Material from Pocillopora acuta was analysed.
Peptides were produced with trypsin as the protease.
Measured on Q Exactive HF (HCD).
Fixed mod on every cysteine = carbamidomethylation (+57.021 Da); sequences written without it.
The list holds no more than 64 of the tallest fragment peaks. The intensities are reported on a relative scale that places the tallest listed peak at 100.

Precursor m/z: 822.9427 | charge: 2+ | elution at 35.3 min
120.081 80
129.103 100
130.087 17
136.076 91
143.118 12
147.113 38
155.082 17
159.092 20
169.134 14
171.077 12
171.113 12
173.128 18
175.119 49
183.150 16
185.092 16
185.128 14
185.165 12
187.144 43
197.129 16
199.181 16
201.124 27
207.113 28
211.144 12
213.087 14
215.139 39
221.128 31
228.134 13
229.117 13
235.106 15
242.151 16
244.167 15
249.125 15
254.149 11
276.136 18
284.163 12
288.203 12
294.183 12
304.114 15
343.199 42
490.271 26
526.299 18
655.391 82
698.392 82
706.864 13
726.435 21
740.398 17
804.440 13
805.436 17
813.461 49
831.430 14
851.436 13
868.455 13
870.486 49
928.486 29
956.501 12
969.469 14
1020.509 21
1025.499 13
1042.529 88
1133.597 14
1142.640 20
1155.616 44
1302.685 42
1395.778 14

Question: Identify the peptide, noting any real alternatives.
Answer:
1. TLQFINDSAPGLNVR, 99%

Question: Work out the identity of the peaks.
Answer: 175.119 y1; 655.391 y6; 726.435 y7; 813.461 y8; 928.486 y9; 1042.529 y10; 1155.616 y11; 1302.685 y12; 215.139 b2; 343.199 b3; 490.271 b4; 1025.499 y10-NH3; 706.864 y13-H2O²⁺; 197.129 b2-H2O; 187.144 a2; 120.081 immonium F

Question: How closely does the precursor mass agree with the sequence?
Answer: The computed m/z is 822.9388; the error is therefore +4.7 ppm.

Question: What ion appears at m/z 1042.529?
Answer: What appears at m/z 1042.529 is y10, namely the last 10 residues (NDSAPGLNVR), charge 1+.

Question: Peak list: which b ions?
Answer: b2, b3 and b4.

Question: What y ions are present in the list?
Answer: y1, y6, y7, y8, y9, y10, y11 and y12.